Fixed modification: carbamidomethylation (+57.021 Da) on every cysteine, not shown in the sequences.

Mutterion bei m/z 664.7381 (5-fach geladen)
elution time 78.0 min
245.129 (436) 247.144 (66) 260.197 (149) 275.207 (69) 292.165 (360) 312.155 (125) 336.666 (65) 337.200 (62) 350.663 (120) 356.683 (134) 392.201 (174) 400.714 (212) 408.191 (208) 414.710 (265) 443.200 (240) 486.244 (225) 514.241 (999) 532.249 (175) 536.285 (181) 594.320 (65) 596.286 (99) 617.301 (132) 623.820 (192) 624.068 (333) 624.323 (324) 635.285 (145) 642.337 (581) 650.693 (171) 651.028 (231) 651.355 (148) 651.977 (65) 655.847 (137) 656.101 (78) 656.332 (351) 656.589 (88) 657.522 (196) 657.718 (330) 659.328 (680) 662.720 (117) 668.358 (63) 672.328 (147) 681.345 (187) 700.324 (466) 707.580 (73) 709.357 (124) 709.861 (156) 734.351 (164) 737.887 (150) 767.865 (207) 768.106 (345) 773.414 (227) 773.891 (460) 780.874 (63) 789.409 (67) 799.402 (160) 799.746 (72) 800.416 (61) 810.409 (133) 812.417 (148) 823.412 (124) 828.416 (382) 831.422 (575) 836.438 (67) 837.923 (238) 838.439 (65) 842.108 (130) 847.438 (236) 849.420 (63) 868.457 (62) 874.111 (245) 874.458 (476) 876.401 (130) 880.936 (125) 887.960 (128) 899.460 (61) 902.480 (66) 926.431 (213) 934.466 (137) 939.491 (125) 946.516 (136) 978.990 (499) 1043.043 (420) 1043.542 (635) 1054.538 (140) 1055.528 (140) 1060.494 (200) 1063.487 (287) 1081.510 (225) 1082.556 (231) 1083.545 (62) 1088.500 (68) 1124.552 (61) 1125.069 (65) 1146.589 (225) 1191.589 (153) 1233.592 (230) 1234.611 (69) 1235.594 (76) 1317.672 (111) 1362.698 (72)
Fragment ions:
260.197 y2
926.431 y7
1063.487 y8
532.249 y8++
1233.592 y10
617.301 y10++
709.357 y12++
773.891 y13++
823.412 y14++
880.936 y15++
978.990 y17++
1043.043 y18++
1124.552 y19++
831.422 y21+++
337.200 b3
642.337 b6
828.416 b7
414.710 b7++
1235.594 b10
837.923 b14++
624.323 b6-H2O
810.409 b7-H2O
1054.538 b9-H2O
800.416 a7
312.155 int. PVD
408.191 int. PFY
536.285 int. PFYK
709.861 y12++ isotope
1043.542 y18++ isotope
Matches:
* KHAAYAWPFYKPVDVEALGLHDYCDIIK	99%
Calculated mass: 3318.6536 Da
Explained intensity: 36%
Organism: Homo sapiens
Precursor neutral mass: 3318.654 Da
Residues the ladder does not order: K1-A3, A4-A6, P8-F9, P12-V13, A17-L18, G19-L20, D22-I26, I27-K28

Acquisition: Species: Homo sapiens. The sample: strain: U2OS; treatment: hydroxyurea; time: 24 h; extract: His10-SUMO-2 conjugate purification (denaturing). Digested with trypsin. The data were collected using HCD fragmentation.